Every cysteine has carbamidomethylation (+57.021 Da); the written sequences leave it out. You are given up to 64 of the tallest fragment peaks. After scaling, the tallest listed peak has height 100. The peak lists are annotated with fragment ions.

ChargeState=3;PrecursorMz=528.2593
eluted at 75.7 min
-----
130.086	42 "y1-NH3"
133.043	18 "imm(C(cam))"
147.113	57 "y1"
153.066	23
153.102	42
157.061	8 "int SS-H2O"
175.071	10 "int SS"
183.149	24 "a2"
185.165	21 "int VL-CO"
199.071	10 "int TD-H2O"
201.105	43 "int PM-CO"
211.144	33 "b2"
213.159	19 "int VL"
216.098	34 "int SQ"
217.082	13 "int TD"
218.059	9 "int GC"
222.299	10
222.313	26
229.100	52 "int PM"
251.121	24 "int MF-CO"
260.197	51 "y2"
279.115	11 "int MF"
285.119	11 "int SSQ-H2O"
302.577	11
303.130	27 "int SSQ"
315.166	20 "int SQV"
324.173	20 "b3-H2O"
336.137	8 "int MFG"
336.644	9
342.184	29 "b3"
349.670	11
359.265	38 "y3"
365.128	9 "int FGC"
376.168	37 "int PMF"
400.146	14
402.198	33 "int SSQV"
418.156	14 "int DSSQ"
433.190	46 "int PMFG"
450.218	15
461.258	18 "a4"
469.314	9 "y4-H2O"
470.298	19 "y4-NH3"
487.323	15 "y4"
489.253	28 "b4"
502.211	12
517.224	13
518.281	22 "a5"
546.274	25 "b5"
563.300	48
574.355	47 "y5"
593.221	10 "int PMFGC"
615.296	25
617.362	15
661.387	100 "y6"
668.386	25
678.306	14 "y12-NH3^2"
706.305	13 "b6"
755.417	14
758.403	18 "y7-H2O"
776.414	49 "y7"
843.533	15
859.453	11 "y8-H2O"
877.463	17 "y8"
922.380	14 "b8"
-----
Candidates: {"LPMFGCTDSSQVLK": "99%"}
Molecular formula: C68H111N17O22S2; Calculated monoisotopic mass: 1581.7531 Da; Precursor error: +1.9 ppm; Intensity explained: 79%; Cleavages seen: 12 of 13; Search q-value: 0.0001; Taxon: Cajanus cajan; Neutral mass: 1581.756 Da; Residues the ladder does not order: L1-P2

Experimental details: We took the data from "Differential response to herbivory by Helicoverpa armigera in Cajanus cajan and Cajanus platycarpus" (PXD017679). Organism of origin: Cajanus cajan. Experimental condition: material: leaf. Proteolysis was carried out with trypsin. Acquisition was done on Q Exactive HF.